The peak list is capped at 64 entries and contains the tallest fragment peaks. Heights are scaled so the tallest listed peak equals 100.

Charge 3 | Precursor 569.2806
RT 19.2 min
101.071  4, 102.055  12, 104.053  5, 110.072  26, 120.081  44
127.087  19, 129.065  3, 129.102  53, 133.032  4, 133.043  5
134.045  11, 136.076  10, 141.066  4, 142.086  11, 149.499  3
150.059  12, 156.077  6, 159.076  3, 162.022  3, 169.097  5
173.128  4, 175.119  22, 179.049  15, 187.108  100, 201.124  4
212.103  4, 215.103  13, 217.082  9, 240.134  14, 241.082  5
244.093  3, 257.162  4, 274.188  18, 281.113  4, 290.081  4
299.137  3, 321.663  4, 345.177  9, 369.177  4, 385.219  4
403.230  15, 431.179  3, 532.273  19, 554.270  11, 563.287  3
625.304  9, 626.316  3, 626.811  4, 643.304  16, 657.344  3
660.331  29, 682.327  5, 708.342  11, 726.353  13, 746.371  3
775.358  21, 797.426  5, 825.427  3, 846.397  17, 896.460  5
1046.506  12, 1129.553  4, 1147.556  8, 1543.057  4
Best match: DVSEKTSLADQEEVR
Confidence: firm, 99%
Alternatives: -
Modifications: none; Chemical formula: C69H116N20O30; Theoretical neutral mass: 1704.8166 Da; Error: +2.0 ppm; Share of listed intensity explained: 43%; Taxon: Homo sapiens; Neutral mass: 1704.820 Da
Annotated peaks:
101.071  4 immonium Q, 102.055  12 immonium E, 104.053  5 ?, 110.072  26 ?, 120.081  44 ?
127.087  19 ?, 129.065  3 ?, 129.102  53 ?, 133.032  4 ?, 133.043  5 ?
134.045  11 ?, 136.076  10 ?, 141.066  4 ?, 142.086  11 ?, 149.499  3 ?
150.059  12 ?, 156.077  6 ?, 159.076  3 ?, 162.022  3 ?, 169.097  5 ?
173.128  4 internal SL-CO, 175.119  22 y1+, 179.049  15 ?, 187.108  100 a2+, 201.124  4 internal SL
212.103  4 ?, 215.103  13 b2+, 217.082  9 internal SE, 240.134  14 ?, 241.082  5 ?
244.093  3 internal DQ, 257.162  4 y2-NH3+, 274.188  18 y2+, 281.113  4 ?, 290.081  4 ?
299.137  3 ?, 321.663  4 b6-H2O++, 345.177  9 internal SEK, 369.177  4 ?, 385.219  4 y3-H2O+
403.230  15 y3+, 431.179  3 b4+, 532.273  19 y4+, 554.270  11 ?, 563.287  3 ?
625.304  9 ?, 626.316  3 ?, 626.811  4 ?, 643.304  16 ?, 657.344  3 ?
660.331  29 ?, 682.327  5 ?, 708.342  11 ?, 726.353  13 ?, 746.371  3 y13++
775.358  21 y6+, 797.426  5 ?, 825.427  3 ?, 846.397  17 y7+, 896.460  5 ?
1046.506  12 b10+, 1129.553  4 y10-H2O+, 1147.556  8 y10+, 1543.057  4 ?

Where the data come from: organism=Homo sapiens. Conditions of this sample: strain: EBV-transformed B-lymphoblastoid cell line; material: cells; medium: RPMI with 10% fetal calf serum; extract: HLA-DQ bound peptides, anti-DQ affinity purification and acid elution; method: nano-LC C18, Q Exactive data-dependent acquisition, positive mode. Frag. method: HCD.